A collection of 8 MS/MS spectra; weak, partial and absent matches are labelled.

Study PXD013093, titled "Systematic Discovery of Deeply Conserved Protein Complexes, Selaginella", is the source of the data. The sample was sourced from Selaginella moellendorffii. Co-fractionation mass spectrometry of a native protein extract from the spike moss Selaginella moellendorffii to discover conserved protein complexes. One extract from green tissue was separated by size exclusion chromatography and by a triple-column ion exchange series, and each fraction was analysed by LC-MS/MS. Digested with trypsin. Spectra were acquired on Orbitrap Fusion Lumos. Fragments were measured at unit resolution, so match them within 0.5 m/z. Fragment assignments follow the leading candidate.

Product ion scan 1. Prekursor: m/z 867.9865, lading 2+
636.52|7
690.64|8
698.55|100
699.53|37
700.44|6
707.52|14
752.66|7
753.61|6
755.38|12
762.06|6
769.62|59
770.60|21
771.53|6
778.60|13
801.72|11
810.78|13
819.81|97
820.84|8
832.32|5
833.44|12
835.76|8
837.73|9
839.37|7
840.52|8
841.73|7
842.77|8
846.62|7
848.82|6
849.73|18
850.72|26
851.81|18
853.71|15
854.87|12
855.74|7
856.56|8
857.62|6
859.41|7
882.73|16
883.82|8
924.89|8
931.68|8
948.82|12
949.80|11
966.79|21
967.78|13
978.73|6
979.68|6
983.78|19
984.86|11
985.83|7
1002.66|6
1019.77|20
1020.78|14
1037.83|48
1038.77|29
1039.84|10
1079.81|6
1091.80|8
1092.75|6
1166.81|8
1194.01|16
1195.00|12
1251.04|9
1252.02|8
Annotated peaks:
mz,ion
690.64,y13^2+
698.55,y6
699.53,y6 M+1
752.66,b7
769.62,y7
770.60,y7 M+1
835.76,b8-H2O
853.71,b8
882.73,y8
883.82,y8 M+1
948.82,b9-H2O
966.79,b9
967.78,b9 M+1
983.78,y9
984.86,y9 M+1
1019.77,b10-H2O
1020.78,b10-H2O M+1
1037.83,b10
1038.77,b10 M+1
1079.81,y10-NH3
1194.01,y11
1195.00,y11 M+1
1251.04,y12
1252.02,y12 M+1
Leading candidate: IIEEGPITIAPPETVR - 0.99

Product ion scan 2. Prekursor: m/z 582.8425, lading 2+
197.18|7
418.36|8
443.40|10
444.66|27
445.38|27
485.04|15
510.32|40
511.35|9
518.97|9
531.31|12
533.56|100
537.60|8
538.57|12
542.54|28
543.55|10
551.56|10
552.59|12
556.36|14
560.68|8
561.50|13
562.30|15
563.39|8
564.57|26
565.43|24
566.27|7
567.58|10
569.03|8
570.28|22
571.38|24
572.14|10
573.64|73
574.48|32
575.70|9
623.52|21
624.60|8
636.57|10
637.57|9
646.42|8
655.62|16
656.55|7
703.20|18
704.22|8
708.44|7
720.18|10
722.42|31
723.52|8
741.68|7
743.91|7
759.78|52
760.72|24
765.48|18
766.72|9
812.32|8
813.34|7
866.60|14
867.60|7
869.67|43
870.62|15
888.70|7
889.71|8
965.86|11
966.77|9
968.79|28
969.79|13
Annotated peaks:
mz,ion
197.18,b2
443.40,b4
485.04,y8^2+
510.32,y4
511.35,y4 M+1
533.56,y9^2+
542.54,b5
543.55,b5 M+1
573.64,p-H2O^2+
623.52,y5
624.60,y5 M+1
655.62,b6
656.55,b6 M+1
722.42,y6
723.52,y6 M+1
869.67,y7
870.62,y7 M+1
889.71,b8
968.79,y8
969.79,y8 M+1
Leading candidate: VPVFVIPHEK - 0.99

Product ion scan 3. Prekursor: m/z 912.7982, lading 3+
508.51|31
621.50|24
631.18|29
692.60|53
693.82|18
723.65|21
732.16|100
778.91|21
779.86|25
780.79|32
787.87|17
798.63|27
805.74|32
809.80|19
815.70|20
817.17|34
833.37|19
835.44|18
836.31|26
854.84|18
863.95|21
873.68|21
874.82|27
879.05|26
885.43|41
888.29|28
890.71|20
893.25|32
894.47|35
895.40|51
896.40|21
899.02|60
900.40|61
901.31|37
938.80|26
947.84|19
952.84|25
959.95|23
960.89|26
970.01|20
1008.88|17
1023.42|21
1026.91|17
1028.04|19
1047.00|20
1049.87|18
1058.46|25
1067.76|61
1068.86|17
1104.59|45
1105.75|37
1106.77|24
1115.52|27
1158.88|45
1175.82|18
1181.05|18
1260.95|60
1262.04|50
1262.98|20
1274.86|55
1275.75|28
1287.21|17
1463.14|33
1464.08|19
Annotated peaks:
mz,ion
508.51,y4
621.50,y5
692.60,y6
732.16,y13^2+
778.91,b14^2+
805.74,y7
817.17,y15^2+
893.25,b16^2+
938.80,y17^2+
952.84,y8
1023.42,b18^2+
1049.87,b19-H2O^2+ or y9-H2O
1067.76,y9
1068.86,y9 M+1
1104.59,b9
1105.75,b9 M+1
1115.52,b20^2+
1158.88,b21^2+
1181.05,y10
1274.86,b11
1275.75,b11 M+1
1463.14,y13
1464.08,y13 M+1
Leading candidate: KDEEDIMGWGLPNAIDFIALSFVR - 0.90

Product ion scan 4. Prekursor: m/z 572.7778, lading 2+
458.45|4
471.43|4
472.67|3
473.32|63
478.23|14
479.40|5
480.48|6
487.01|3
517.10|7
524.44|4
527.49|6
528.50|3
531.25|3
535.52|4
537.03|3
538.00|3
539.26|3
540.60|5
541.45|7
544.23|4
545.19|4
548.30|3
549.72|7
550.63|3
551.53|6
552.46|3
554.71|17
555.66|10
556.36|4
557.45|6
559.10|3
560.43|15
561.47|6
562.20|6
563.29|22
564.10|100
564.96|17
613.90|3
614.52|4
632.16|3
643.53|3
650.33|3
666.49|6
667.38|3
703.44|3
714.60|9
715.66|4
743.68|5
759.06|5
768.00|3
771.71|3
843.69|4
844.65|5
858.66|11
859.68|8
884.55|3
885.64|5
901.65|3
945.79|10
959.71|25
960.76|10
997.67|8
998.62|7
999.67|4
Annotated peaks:
mz,ion
527.49,y5
528.50,y5 M+1
564.10,p-H2O^2+
614.52,y6
858.66,y8
884.55,b9-NH3
901.65,b9
959.71,y9
960.76,y9 M+1
Leading candidate: NATDESPVSPK - 0.99

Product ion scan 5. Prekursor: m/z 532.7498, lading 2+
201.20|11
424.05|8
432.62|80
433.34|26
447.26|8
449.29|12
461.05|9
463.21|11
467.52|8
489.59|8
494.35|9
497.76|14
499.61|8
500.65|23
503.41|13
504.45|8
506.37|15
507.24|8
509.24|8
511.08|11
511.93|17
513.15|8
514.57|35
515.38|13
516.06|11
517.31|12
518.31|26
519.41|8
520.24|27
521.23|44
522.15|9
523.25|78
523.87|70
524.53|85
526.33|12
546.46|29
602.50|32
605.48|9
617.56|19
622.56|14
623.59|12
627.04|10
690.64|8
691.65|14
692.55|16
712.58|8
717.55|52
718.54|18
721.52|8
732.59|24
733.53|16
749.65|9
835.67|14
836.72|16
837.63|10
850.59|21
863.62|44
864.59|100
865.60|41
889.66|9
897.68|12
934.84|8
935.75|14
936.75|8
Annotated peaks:
mz,ion
201.20,b2
463.21,b4
489.59,y9^2+
523.25,p-H2O^2+
602.50,y6
717.55,y7
718.54,y7 M+1
864.59,y8
865.60,y8 M+1
Leading candidate: SLM[Oxidation]DPESAAK - 0.90

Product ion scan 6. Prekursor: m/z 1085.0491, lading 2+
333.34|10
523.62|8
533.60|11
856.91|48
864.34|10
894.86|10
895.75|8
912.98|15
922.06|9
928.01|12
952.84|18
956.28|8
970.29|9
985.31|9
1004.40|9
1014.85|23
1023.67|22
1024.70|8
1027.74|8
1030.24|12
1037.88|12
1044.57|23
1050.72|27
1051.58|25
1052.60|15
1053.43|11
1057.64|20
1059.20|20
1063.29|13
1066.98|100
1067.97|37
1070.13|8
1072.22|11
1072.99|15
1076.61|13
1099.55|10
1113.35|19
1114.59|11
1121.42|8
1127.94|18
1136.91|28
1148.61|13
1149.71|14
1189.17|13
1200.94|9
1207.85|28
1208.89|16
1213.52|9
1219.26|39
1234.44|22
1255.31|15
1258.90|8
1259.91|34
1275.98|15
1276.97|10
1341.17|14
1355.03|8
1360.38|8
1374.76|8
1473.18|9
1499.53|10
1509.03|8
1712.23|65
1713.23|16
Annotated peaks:
mz,ion
333.34,y3
533.60,y5
856.91,y15^2+
894.86,y8
1023.67,y9
1024.70,y9 M+1
1136.91,y10
1207.85,y11
1208.89,y11 M+1
1258.90,b11-NH3
1275.98,b11
1276.97,b11 M+1
1355.03,y12
1712.23,y15
1713.23,y15 M+1
Leading candidate: QTDLPFLM[Oxidation]AIEDVFSITGR - 0.99

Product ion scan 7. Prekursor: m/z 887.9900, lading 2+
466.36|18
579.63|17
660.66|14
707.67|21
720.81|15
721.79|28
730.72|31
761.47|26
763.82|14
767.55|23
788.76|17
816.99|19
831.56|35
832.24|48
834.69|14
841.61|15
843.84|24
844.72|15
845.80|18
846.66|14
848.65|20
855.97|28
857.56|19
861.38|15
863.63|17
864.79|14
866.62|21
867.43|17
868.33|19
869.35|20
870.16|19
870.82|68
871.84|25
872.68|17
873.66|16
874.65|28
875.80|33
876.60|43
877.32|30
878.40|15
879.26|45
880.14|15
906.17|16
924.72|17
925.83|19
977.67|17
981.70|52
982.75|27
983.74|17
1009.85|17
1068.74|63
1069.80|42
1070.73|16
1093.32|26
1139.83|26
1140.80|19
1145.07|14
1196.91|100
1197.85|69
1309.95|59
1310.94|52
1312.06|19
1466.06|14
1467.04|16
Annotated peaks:
mz,ion
466.36,b5
579.63,b6
660.66,y6
707.67,b8
761.47,y7
831.56,y17^2+
879.26,p-H2O^2+
924.72,y8
981.70,y9
982.75,y9 M+1
1068.74,y10
1069.80,y10 M+1
1139.83,y11
1140.80,y11 M+1
1196.91,y12
1197.85,y12 M+1
1309.95,y13
1310.94,y13 M+1
1466.06,y15
1467.04,y15 M+1
Leading candidate: IPVGVLGASGYTGSEVIR - 0.99

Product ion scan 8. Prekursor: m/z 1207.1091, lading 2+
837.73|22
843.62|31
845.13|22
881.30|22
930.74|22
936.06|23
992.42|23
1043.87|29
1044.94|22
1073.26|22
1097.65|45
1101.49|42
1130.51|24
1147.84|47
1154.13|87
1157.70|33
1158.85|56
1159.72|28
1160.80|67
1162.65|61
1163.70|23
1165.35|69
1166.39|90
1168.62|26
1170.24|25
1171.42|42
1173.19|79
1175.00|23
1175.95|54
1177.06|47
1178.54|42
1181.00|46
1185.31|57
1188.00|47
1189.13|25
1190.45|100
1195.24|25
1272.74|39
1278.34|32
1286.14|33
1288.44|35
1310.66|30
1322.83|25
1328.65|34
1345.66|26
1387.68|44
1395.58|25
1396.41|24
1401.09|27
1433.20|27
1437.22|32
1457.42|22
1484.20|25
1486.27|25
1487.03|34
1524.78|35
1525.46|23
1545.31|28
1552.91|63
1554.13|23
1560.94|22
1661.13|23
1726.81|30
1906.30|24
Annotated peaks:
mz,ion
837.73,y16^2+
843.62,y7
1157.70,y11
1560.94,y15
Leading candidate: INATGSPVLQFAGGGLSPEM[Oxidation]EPPK - 0.65 or VNQTYPLSDAAKAHDDIENRR - 0.05
Another sequence also explains some of the peaks.